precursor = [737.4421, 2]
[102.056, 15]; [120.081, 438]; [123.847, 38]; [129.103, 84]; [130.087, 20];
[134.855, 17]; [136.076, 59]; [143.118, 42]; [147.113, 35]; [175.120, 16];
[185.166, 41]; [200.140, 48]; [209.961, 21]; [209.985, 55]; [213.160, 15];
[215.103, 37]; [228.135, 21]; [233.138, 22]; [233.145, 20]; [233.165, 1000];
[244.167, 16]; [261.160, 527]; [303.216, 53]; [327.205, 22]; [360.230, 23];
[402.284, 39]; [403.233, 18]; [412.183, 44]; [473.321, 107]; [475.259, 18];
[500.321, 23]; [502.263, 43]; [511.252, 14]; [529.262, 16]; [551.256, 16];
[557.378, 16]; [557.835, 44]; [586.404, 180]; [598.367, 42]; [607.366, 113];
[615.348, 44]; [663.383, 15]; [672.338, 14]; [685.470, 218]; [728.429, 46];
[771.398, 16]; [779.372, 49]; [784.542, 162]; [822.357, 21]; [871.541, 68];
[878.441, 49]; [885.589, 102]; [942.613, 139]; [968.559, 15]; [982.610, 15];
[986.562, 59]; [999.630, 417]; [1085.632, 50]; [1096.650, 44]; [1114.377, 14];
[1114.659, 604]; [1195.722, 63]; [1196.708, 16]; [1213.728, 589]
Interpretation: FIVDGGTVVLAVRK [99%]
Calculated mass: 1472.8715 Da
Error: -1.3 ppm
Ion assignments:
[102.056, 15] [n/a]; [120.081, 438] [imm. F]; [123.847, 38] [n/a]; [129.103, 84] [y(1)-18]; [130.087, 20] [y(1)-17];
[134.855, 17] [n/a]; [136.076, 59] [n/a]; [143.118, 42] [n/a]; [147.113, 35] [y(1)]; [175.120, 16] [n/a];
[185.166, 41] [int. IV-28]; [200.140, 48] [n/a]; [209.961, 21] [n/a]; [209.985, 55] [n/a]; [213.160, 15] [int. IV];
[215.103, 37] [int. VD]; [228.135, 21] [n/a]; [233.138, 22] [n/a]; [233.145, 20] [n/a]; [233.165, 1000] [a(2)];
[244.167, 16] [n/a]; [261.160, 527] [b(2)]; [303.216, 53] [y(2)]; [327.205, 22] [n/a]; [360.230, 23] [b(3)];
[402.284, 39] [y(3)]; [403.233, 18] [n/a]; [412.183, 44] [n/a]; [473.321, 107] [y(4)]; [475.259, 18] [b(4)];
[500.321, 23] [y(10)(2+)]; [502.263, 43] [n/a]; [511.252, 14] [n/a]; [529.262, 16] [n/a]; [551.256, 16] [n/a];
[557.378, 16] [n/a]; [557.835, 44] [y(11)(2+)]; [586.404, 180] [y(5)]; [598.367, 42] [y(12)-18(2+)]; [607.366, 113] [y(12)(2+)];
[615.348, 44] [n/a]; [663.383, 15] [n/a]; [672.338, 14] [b(7)-18]; [685.470, 218] [y(6)]; [728.429, 46] [n/a];
[771.398, 16] [b(8)-18]; [779.372, 49] [n/a]; [784.542, 162] [y(7)]; [822.357, 21] [n/a]; [871.541, 68] [n/a];
[878.441, 49] [n/a]; [885.589, 102] [y(8)]; [942.613, 139] [y(9)]; [968.559, 15] [n/a]; [982.610, 15] [y(10)-17];
[986.562, 59] [n/a]; [999.630, 417] [y(10)]; [1085.632, 50] [n/a]; [1096.650, 44] [y(11)-18]; [1114.377, 14] [n/a];
[1114.659, 604] [y(11)]; [1195.722, 63] [y(12)-18]; [1196.708, 16] [y(12)-17]; [1213.728, 589] [y(12)]

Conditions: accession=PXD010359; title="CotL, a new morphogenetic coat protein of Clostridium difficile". Organism of origin: Clostridioides difficile 630. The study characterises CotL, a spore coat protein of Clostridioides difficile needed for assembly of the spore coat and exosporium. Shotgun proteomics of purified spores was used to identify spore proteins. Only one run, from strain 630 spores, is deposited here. Recorded for this sample: strain: 630; material: spores; extract: total spore proteins, urea 8 M. Proteins were cut into peptides with trypsin. Instrument: Q Exactive HF; fragmentation: HCD.